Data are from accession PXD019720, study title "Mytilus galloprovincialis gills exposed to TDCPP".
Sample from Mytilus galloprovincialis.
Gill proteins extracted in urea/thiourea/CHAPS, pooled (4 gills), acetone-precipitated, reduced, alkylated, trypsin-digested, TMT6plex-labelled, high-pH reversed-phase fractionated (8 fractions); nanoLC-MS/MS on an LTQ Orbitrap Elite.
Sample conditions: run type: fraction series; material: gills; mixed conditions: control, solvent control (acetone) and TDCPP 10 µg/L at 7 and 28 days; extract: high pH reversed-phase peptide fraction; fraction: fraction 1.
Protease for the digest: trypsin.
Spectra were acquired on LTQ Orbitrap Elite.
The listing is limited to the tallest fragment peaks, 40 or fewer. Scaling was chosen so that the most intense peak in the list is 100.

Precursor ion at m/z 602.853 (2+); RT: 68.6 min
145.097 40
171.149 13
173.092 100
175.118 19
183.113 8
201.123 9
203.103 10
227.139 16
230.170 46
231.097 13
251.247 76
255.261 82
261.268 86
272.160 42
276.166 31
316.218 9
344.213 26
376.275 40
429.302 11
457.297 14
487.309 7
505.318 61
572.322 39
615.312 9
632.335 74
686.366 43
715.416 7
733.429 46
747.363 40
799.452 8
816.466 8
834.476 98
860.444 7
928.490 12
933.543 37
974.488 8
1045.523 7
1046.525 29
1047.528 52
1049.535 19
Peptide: TAVVTEVEK[+229.1629]
Confidence: 0.99
Formula: C50[13C]4H94N11[15N]O18
Calculated monoisotopic mass: 1203.6914 Da
Share of listed intensity explained: 41%
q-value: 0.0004
From protein: Endoplasmic reticulum resident protein 29 (MGAL_10B002933, A0A8B6FHR2)
Residues: 170-178
Protein's organism: Mytilus galloprovincialis
Neutral mass: 1203.691 Da
Residues the ladder does not order: T1-A2, E6-V7
Annotated peaks: [(376.275, "y1"), (505.318, "y2"), (733.429, "y4"), (834.476, "y5"), (933.543, "y6"), (173.092, "b2"), (272.160, "b3"), (487.309, "y2-18"), (715.416, "y4-18"), (816.466, "y5-18"), (145.097, "a2"), (230.170, "tag ion")]